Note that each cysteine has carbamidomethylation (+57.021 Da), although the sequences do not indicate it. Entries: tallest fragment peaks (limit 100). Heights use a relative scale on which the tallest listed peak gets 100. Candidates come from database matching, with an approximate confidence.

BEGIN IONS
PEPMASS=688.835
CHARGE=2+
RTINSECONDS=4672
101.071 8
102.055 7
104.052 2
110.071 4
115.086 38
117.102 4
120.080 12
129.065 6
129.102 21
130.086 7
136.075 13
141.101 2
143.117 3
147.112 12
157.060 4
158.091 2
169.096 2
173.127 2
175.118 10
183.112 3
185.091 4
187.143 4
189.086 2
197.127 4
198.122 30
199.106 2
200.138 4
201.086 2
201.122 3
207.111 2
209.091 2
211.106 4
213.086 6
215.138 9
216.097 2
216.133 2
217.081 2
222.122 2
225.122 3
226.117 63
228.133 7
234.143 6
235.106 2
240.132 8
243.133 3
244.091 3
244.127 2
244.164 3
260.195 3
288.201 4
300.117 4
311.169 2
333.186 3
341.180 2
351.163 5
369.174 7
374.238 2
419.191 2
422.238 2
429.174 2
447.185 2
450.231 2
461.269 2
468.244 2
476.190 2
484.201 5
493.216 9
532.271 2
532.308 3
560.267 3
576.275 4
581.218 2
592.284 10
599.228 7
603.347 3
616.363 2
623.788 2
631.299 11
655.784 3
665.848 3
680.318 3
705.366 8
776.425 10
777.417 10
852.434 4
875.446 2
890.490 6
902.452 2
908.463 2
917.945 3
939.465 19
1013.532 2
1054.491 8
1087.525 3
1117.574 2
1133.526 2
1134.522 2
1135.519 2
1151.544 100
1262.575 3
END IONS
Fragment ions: 175.118 y1 +R | 333.186 y3 +AS | 493.216 y4 +C | 592.284 y5 +V | 705.366 y6 +L | 852.434 y7 +F | 939.465 y8 +S | 1054.491 y9 +D | 1151.544 y10 +P | 576.275 y10(2+) | 226.117 b2 +PQ | 158.091 y1-17 | 476.190 y4-17 | 1133.526 y10-18 | 1134.522 y10-17 | 1262.575 y11-17 | 631.299 y11-18(2+) | 209.091 b2-17 | 198.122 a2 | 680.318 precursor-17(2+) | 185.091 internal PD-28 | 207.111 internal SF-28 | 213.086 internal PD | 235.106 internal SF | 300.117 internal PDS | 447.185 internal PDSF | 560.267 internal PDSFL | 101.071 imm. Q | 120.080 imm. F | 1135.519 y10-17 iso1
Peptide call: PQPDSFLVCASR
Match probability: 99%
Mods: only the fixed ones
Calculated mass: 1375.6554 Da
Explained intensity: 52%
Backbone bonds with an ion: 9 of 11
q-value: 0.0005
Species: Sparus aurata
Order taken from the database: P1-Q2, A10-S11

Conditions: Derived from Sparus aurata. Sample details: material: skin mucus; treatment: hypoxia. The proteins were cleaved with trypsin. Instrument used: Q Exactive.